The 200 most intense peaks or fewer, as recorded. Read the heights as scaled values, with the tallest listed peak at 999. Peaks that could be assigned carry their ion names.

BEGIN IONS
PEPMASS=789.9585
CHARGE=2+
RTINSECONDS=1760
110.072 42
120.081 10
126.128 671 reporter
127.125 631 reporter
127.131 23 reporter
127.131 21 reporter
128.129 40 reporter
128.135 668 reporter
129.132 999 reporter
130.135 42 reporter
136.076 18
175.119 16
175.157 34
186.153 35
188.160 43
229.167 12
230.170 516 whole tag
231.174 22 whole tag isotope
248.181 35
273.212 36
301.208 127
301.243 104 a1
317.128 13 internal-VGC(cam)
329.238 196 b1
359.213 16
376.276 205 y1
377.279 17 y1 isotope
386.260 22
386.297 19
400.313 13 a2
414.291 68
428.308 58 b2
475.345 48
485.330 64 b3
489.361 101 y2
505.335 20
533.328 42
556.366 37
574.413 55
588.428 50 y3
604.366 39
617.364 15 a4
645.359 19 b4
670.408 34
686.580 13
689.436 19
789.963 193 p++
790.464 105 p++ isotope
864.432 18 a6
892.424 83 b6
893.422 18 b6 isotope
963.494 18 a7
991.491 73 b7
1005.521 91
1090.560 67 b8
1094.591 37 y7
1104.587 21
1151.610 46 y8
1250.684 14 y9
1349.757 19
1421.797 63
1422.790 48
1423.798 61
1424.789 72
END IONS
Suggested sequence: (tmt)-VVGC(cam)SC(cam)VVIK(tmt) [99%]
Modified residues: a TMT 6/10/11-plex tag on the N-terminus, carbamidomethylation on C4, carbamidomethylation on C6 and a TMT 6/10/11-plex tag on K10
Molecular formula: C63[13C]8H125N15[15N]2O18S2
Calculated monoisotopic mass: 1577.9039 Da
Mass error: -0.9 ppm
Matched intensity: 81%
Cleavages seen: 8 of 9
From protein: 40S ribosomal protein S12 (rps12, Q6PC90)
Order not shown by the fragments: S5-C6

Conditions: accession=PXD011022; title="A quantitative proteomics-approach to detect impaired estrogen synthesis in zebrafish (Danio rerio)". The sample was sourced from Danio rerio. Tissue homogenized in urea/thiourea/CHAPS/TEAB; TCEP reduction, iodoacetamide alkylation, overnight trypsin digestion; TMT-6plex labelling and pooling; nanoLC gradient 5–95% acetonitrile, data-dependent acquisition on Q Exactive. The sample: material: testis; time: 21 days exposure. Peptides were produced with trypsin as the protease. Spectra were acquired on Q Exactive.